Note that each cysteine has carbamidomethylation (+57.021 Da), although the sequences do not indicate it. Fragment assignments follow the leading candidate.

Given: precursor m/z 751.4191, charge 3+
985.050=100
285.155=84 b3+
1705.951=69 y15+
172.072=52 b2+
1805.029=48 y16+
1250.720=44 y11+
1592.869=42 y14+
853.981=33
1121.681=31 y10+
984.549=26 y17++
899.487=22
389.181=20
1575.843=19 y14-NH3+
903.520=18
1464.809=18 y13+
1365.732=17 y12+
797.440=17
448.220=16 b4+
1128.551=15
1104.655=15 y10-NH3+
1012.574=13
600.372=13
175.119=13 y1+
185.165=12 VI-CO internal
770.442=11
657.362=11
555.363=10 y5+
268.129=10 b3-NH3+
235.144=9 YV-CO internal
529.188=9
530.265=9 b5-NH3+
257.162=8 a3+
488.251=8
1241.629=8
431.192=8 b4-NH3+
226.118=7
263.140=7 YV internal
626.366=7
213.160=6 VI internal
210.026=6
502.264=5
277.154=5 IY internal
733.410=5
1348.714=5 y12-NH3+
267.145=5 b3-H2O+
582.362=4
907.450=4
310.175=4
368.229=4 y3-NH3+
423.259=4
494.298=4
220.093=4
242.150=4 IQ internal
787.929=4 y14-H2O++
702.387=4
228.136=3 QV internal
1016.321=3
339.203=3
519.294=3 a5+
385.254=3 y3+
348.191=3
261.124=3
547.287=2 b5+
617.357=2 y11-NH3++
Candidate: NGIYVIQVDEPALREGLPLR
Probability: 99%
PTMs: none
Formula: C101H166N28O30
Species: Sordaria macrospora
Observed mass: 2251.235 Da

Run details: Species of origin: Sordaria macrospora. Recorded for this sample: strain: R19027 (wild type); genotype: wild type; genome: PRJNA391581; material: mycelium; time: 7 days; medium: BMM liquid medium; method: trypsin digestion, pH 8. enzyme=trypsin.